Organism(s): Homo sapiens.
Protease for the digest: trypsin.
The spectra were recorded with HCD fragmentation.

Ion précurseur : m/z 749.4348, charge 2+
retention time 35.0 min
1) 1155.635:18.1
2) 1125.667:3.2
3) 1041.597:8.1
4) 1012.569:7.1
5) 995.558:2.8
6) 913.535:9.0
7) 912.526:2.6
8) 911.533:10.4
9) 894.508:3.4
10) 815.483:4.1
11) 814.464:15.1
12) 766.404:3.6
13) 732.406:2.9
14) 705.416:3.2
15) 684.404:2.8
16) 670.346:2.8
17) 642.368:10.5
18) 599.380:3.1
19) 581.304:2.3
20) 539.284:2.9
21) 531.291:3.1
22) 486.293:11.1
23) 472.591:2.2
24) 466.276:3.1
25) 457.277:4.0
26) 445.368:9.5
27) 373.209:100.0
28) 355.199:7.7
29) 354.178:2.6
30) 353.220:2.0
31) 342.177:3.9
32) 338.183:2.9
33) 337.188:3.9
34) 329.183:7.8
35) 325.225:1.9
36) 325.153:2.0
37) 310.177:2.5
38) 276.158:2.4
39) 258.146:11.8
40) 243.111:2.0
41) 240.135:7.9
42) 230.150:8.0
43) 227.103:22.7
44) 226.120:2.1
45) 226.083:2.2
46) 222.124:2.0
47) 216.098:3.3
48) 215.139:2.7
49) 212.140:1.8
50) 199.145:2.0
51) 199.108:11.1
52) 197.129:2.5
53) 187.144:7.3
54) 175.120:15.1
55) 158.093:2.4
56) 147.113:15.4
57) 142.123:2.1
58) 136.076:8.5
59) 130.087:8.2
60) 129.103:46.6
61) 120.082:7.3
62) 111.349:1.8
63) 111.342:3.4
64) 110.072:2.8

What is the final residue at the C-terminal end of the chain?
It is lysine (K).

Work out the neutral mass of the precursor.
Applying (m/z − 1.00728) × 2 yields 1496.855 Da.

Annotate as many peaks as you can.
| m/z | ion |
|---|---|
| 147.113 | y1 +K |
| 276.158 | y2 +E |
| 373.209 | y3 +P |
| 486.293 | y4 +L |
| 599.380 | y5 +L |
| 814.464 | y7 +SQ |
| 913.535 | y8 +V |
| 1041.597 | y9 +Q |
| 1155.635 | y10 +N |
| 642.368 | y11²⁺ +K |
| 215.139 | b2 +IT |
| 457.277 | b4 +KN |
| 684.404 | b6 +QV |
| 1012.569 | b9 +SQL |
| 1125.667 | b10 +L |
| 129.103 | y1-H2O |
| 130.087 | y1-NH3 |
| 258.146 | y2-H2O |
| 355.199 | y3-H2O |
| 197.129 | b2-H2O |
| 325.225 | b3-H2O |
| 995.558 | b9-NH3 |
| 187.144 | a2 |
| 199.108 | internal-PE-CO |
| 212.140 | internal-TK-H2O |
| 216.098 | internal-SQ |
| 227.103 | internal-PE |
| 230.150 | internal-TK |
| 243.111 | internal-NQ |
| 329.183 | internal-SQL |
| 342.177 | internal-NQV |

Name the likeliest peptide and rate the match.
ITKNQVSQLLPEK
Reliability: almost certain